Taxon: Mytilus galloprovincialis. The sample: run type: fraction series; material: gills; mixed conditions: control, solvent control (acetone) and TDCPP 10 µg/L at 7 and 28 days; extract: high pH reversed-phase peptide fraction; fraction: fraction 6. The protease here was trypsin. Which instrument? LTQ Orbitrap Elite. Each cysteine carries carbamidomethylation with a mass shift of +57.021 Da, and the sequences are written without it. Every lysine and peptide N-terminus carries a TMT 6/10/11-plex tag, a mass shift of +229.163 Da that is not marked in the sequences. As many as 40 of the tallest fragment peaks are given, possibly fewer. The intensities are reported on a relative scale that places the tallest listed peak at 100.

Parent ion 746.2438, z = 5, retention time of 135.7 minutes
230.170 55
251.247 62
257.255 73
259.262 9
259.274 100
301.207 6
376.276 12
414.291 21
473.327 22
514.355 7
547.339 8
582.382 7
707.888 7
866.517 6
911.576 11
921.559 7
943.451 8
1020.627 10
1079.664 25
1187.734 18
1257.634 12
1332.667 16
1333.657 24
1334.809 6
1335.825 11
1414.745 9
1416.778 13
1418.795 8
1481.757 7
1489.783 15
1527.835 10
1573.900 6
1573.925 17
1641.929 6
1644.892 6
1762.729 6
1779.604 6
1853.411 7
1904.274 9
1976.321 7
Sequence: VKETGYYDLLGVKPTSTPDEIKK - tentative
Measured neutral mass: 3726.183 Da
Labelled peaks: 230.170 tag ion; 1187.734 y6; 1573.925 y10; 376.276 y1; 1527.835 b9; 1414.745 b8; 707.888 b8 2+